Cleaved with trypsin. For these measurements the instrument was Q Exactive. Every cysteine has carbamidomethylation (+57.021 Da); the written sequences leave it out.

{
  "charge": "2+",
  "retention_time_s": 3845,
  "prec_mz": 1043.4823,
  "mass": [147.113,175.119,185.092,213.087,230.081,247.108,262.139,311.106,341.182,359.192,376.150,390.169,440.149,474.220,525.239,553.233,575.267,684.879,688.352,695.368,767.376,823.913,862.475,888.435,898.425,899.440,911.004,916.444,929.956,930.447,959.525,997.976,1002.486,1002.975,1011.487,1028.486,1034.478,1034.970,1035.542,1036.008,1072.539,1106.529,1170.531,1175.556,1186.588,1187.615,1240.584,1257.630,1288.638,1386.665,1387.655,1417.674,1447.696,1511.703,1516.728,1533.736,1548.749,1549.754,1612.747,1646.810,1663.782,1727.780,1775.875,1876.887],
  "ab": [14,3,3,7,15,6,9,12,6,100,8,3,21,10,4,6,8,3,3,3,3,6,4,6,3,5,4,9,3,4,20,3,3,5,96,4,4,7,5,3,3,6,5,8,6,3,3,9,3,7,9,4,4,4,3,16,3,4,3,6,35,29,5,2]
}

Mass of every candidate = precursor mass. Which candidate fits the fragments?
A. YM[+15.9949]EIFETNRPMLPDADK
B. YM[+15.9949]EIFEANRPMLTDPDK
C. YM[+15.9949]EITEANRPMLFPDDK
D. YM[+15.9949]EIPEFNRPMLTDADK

B, which is YM[+15.9949]EIFEANRPMLTDPDK.

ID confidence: near certain
Peak assignments: y1 147.113 | y2 262.139 | y3 359.192 | y4 474.220 | y5 575.267 | y6 688.352 | y8 916.444 | y9 1072.539 | y10 1186.588 | y11 1257.630 | y12 1386.665 | y13 1533.736 | y13^2+ 767.376 | y14 1646.810 | y14^2+ 823.913 | y15 1775.875 | y15^2+ 888.435 | b2 311.106 | b3 440.149 | b4 553.233 | b9 1170.531 | b12 1511.703 | b13 1612.747 | b14 1727.780 | y3-18 341.182 | b2-64 247.108 | b3-64 376.150 | b9-64 1106.529 | b12-64 1447.696 | b13-64 1548.749 | b14-64 1663.782 | a4 525.239 | prec-64^2+ 1011.487 | prec-18^2+ 1034.478 | prec-17^2+ 1034.970 | int(DP-28) 185.092 | int(DP) 213.087 | int(M[+15.9949]EI) 390.169 | b13-64 isotope 1549.754